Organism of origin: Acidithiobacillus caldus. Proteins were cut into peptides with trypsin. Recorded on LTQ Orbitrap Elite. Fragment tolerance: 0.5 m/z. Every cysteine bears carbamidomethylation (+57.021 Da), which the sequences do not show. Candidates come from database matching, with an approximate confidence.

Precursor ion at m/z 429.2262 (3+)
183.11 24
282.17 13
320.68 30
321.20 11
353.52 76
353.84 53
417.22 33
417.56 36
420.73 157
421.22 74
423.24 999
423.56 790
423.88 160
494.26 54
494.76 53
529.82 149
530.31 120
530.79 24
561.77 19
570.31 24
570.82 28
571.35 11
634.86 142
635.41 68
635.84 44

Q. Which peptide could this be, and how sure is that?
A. QVAFAEHAREK
Estimated probability: 99%

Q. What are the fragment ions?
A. 423.24 = prec-H2O+++ | 420.73 = y7++ | 529.82 = y9++ | 494.26 = y8++ | 320.68 = y5++

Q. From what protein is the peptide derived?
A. Chaperonin GroEL (groEL, A0A1E7YW66), residues 5 to 15.